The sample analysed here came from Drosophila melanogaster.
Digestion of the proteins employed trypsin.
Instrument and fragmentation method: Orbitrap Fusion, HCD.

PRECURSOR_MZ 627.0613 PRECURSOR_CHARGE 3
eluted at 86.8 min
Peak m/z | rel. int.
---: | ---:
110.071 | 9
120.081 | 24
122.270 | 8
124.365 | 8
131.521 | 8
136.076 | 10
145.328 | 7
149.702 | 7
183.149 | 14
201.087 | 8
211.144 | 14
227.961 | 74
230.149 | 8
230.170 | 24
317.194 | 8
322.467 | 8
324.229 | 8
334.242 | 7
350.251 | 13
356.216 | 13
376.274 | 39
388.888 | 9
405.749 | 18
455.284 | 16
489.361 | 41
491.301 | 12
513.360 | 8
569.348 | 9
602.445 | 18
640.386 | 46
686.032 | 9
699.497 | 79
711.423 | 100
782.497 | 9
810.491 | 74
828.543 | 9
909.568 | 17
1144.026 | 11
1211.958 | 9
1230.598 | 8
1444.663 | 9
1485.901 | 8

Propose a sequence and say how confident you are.
(+229.16)-EPLAAVVAAEPLLK(+229.16)
Confidence: 99%

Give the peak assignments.
b5 711.42, y4 699.50, b6 810.49, b4 640.39, y2 489.36, y1 376.27, whole tag 230.17, y3 602.45, b7 909.57, internal-PL 211.14, internal-PL-28 183.15, y4^2 350.25, b3 569.35, a6 782.50, y5 828.54, internal-AE 201.09, internal-PLL 324.23

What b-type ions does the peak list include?
b3, b4, b5, b6 and b7.

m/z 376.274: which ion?
m/z 376.274 is assigned as y1, that is, the last residue (K), charge 1+.

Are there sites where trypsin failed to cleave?
No, none.